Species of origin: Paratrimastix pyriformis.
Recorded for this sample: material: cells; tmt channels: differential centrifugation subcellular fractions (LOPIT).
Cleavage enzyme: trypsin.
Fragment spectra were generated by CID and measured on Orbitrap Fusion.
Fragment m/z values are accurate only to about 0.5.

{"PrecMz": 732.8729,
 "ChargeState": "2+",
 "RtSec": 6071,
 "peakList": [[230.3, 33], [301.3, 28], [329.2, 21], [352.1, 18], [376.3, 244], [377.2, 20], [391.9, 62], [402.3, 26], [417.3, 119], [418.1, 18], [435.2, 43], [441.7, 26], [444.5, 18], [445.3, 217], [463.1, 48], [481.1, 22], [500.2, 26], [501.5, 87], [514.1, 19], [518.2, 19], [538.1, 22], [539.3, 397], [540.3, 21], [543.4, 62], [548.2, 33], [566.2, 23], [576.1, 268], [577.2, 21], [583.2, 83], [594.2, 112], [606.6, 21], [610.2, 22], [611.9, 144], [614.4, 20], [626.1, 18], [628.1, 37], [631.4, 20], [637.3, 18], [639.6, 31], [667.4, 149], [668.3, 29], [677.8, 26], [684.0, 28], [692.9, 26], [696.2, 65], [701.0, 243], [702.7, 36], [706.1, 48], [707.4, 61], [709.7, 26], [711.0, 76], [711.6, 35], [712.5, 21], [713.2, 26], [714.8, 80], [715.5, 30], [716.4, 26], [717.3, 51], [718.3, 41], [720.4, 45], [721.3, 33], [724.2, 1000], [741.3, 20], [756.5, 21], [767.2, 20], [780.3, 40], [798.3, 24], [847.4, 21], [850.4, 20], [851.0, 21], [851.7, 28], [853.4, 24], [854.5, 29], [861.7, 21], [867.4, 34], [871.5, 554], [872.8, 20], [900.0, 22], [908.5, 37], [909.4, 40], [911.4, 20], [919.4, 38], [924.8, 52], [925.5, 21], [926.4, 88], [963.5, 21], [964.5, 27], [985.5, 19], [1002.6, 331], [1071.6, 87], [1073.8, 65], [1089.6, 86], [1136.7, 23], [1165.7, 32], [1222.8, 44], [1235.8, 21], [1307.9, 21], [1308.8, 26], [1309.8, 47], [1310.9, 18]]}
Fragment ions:
376.3  y1+ +K[+229.1629]
539.3  y2+ +Y
667.4  y3+ +Q
871.5  y5+ +FG
1002.6  y6+ +M
1165.7  y7+ +Y
583.2  y7++
611.9  y8++ +G
594.2  b5+
741.3  b6+ +F
798.3  b7+ +G
926.4  b8+ +Q
1089.6  b9+ +Y
707.4  y4-NH3+
854.5  y5-NH3+
985.5  y6-NH3+
445.3  b4-H2O+
576.1  b5-H2O+
780.3  b7-H2O+
908.5  b8-H2O+
909.4  b8-NH3+
1071.6  b9-H2O+
435.2  a4+
377.2  y1+ iso1
540.3  y2+ iso1
577.2  b5-H2O+ iso1
Best hit: EIGYMFGQYK[+229.1629] (confidence 99%)
Elemental formula: C66[13C]4H102N13[15N]O18S
Calculated mass: 1463.7322 Da
Matched intensity: 47%
Bond coverage: 8 of 9
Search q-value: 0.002
Order not shown by the fragments: E1-I2